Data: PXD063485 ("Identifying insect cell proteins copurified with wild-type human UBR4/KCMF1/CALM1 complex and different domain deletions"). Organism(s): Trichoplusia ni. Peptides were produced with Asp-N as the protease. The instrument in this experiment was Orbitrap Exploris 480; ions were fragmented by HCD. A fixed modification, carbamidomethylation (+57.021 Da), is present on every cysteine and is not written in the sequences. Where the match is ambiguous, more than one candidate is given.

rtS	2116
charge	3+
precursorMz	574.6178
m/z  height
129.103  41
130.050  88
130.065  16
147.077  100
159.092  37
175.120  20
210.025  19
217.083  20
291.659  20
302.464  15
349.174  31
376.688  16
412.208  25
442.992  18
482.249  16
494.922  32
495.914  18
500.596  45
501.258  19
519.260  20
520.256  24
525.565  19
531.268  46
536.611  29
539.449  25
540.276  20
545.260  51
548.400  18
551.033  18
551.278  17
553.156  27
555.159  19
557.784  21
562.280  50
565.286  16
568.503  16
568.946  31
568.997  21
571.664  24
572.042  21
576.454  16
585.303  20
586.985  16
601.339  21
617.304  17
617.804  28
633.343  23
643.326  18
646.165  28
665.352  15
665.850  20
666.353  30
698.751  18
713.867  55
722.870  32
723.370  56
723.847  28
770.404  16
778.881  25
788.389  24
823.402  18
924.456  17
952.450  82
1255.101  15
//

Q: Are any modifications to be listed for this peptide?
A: No reportable modification.

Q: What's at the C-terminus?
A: Glutamine, symbol Q.

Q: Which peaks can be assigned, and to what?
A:
y1+ 147.08
y4+ 520.26
y5+ 633.34
y6+ 770.40
b6++ 376.69
b7+ 823.40
b7++ 412.21
b8+ 952.45
b9++ 545.26
b11++ 665.85
b12++ 722.87
b13++ 788.39
y1-NH3+ 130.05
b12-H2O++ 713.87
a2+ 217.08
a8+ 924.46
precursor-NH3+++ 568.95
b11++ isotope 666.35

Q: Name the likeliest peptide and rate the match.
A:
1) DEHRLTAEHLKNMQ (confidence 99%)

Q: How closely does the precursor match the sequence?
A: Using the theoretical m/z of 574.6178, one obtains an error of 0.0 ppm.